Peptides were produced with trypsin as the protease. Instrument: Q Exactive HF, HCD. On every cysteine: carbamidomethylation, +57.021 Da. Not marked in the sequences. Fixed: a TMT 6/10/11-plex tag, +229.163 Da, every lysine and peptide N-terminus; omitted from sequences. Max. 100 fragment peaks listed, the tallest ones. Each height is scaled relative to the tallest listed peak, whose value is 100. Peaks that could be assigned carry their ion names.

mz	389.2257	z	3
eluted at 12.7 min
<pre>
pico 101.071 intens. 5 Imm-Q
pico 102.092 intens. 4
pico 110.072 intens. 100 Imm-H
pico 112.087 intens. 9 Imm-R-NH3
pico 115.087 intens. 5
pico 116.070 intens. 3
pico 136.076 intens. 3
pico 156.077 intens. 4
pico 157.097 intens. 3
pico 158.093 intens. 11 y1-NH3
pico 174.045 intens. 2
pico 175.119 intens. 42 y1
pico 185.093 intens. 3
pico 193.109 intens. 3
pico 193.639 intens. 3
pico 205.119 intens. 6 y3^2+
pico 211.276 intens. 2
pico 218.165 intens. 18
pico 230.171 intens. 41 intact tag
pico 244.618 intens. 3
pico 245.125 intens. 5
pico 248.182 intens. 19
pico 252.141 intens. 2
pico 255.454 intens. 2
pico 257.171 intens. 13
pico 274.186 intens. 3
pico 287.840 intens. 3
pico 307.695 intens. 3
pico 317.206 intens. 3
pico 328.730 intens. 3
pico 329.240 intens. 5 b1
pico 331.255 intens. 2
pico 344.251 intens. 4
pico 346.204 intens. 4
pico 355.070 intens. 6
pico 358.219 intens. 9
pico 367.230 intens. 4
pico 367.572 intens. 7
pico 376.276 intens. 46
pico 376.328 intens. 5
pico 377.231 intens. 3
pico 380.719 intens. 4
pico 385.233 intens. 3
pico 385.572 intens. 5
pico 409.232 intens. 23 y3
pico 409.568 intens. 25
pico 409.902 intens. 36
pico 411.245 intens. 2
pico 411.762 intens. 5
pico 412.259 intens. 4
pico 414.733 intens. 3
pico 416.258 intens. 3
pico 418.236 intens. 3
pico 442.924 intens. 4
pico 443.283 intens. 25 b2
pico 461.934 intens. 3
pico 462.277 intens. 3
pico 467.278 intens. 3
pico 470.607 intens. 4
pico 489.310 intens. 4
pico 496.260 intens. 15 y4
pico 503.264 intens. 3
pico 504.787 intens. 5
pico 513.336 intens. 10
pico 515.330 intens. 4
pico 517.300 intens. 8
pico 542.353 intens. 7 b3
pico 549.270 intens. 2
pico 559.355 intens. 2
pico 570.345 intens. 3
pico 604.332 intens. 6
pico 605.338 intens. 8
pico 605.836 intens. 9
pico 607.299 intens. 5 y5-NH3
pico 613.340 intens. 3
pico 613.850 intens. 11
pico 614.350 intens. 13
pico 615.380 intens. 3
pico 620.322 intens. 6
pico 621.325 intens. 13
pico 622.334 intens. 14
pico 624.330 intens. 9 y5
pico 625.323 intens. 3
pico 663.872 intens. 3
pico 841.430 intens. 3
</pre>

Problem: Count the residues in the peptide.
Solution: Residues: 8.

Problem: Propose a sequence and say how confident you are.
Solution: VNVQSPHR
Match confidence: 0.95

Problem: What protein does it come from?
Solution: Huntingtin (Htt, P51111), residues 2875 to 2882.

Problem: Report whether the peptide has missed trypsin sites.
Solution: None present.

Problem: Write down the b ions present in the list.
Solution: b1, b2 and b3.

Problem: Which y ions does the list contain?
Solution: y1, y3, y4 and y5.